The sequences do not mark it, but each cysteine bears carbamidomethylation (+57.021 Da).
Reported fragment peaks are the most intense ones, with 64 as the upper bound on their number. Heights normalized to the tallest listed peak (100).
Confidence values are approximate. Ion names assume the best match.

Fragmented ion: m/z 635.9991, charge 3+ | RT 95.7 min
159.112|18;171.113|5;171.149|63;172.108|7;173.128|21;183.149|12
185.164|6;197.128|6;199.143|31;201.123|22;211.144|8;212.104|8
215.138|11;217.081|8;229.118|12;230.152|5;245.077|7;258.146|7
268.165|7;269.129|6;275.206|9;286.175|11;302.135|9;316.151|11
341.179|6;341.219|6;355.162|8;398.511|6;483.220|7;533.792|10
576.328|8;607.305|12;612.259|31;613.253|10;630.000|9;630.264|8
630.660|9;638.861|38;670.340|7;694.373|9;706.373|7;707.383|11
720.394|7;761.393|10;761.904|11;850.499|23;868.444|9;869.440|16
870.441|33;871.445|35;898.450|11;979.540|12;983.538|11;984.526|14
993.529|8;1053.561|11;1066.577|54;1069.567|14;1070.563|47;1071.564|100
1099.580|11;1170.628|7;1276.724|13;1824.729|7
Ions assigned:
* 172.11 = a2
* 258.15 = internal ASV
* 269.13 = b3-H2O
* 275.21 = y2
* 302.14 = internal SVD
* 316.15 = internal SEV
* 483.22 = b5-H2O
* 533.79 = y9++
* 612.26 = b6-H2O
* 613.25 = b6-NH3
* 630.00 = prec-H2O+++
* 630.26 = b6
* 638.86 = y11++
* 694.37 = y12-H2O++
* 850.50 = y7
* 871.45 = b16-H2O++
* 979.54 = y8
* 1066.58 = y9
* 1276.72 = y11
Ranking: {"QASVDEPISESEVFIKK": "90%"}
PTMs: none | Molecular formula: C84H136N20O30 | Monoisotopic mass: 1904.9731 Da | Matched intensity: 31% | Backbone bonds with an ion: 5 of 16 | Species: Aquifex aeolicus | Precursor neutral mass: 1904.975 Da

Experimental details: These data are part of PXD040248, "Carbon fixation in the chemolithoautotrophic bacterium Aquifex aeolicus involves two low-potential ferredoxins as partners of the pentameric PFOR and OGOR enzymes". The sample comes from Aquifex aeolicus. The sample: strain: VF5; material: cells; medium: SME mineral medium with H2/CO2 and thiosulfate; time: late exponential phase; extract: soluble fraction. Digestion: trypsin. Instrument: Q Exactive; fragmentation: HCD.